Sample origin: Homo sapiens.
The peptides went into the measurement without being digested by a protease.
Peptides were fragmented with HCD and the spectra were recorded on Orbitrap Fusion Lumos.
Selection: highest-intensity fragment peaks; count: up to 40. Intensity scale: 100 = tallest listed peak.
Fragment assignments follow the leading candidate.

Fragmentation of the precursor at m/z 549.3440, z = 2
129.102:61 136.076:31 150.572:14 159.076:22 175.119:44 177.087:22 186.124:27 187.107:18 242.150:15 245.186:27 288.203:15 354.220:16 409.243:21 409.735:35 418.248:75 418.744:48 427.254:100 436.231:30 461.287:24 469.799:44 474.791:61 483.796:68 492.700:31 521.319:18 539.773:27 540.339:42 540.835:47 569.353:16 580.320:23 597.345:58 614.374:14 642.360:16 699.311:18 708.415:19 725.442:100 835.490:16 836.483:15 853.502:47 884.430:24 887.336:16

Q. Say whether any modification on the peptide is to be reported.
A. Negative.

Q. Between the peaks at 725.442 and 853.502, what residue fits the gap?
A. The gap equals 128.060 and corresponds to glutamine (Q), which has a residue mass of 128.059.

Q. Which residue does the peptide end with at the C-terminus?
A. Leucine or isoleucine [L/I].

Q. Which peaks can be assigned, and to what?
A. 245.186 y2 +II, 597.345 b5, 725.442 b6 +K, 853.502 b7 +Q, 427.254 b7^2, 483.796 b8^2 +I, 580.320 b5-17, 708.415 b6-17, 354.220 b6-18^2, 835.490 b7-18, 418.248 b7-18^2, 418.744 b7-17^2, 474.791 b8-18^2, 569.353 a5, 540.339 parent-18^2, 540.835 parent-17^2, 242.150 QI internal

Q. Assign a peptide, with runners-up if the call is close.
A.
1) QQRAIKQII: 99%

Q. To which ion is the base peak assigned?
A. You are looking at b7^2 at m/z 427.254, which corresponds to the first 7 residues (QQRAIKQ), charge 2+.

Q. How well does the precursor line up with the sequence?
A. The error is +1.6 ppm relative to the theoretical m/z of 549.3431.

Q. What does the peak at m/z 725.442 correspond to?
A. m/z 725.442: b6, the first 6 residues (QQRAIK), charge 1+.